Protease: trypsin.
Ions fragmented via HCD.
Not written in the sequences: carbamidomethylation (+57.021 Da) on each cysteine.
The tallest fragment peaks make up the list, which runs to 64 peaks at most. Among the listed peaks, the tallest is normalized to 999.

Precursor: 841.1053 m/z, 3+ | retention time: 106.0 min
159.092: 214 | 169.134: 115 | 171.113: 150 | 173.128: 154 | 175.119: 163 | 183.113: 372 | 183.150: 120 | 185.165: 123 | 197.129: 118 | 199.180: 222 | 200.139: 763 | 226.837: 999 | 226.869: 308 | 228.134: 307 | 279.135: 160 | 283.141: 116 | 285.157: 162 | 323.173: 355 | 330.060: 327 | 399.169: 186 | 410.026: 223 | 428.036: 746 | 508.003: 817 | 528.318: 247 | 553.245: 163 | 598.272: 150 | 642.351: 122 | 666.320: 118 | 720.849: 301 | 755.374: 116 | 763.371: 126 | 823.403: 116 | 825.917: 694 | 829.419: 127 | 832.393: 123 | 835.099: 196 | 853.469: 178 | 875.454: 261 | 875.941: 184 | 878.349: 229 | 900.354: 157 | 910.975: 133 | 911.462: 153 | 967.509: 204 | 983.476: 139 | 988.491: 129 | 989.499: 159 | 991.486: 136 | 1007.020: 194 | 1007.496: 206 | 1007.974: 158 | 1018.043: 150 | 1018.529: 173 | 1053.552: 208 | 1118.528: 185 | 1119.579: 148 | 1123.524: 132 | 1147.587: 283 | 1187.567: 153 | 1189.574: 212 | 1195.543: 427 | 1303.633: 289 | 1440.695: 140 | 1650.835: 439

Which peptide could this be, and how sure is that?
QVGMATLAVPIHNAEEAFNPNAVK
Chance of being right: 99%
Other contenders: none found

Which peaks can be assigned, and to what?
528.32 = y5; 642.35 = y6; 989.50 = y9; 1118.53 = y10; 1189.57 = y11; 1303.63 = y12; 1440.70 = y13; 720.85 = y13++; 1650.84 = y15; 825.92 = y15++; 875.45 = y16++; 910.98 = y17++; 967.51 = y18++; 1018.04 = y19++; 1053.55 = y20++; 1147.59 = y22++; 228.13 = b2; 285.16 = b3; 399.17 = b4-NH3; 755.37 = b8-NH3; 853.47 = b9-H2O; 988.49 = b19-H2O++; 200.14 = a2; 835.10 = precursor-H2O+++; 283.14 = int PNA

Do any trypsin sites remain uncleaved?
No, none.

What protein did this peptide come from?
3-deoxy-manno-octulosonate cytidylyltransferase (kdsB, Q8XDG6), residues 120 to 143.

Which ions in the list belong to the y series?
y5, y6, y9, y10, y11, y12, y13, y15, y16, y17, y18, y19, y20 and y22.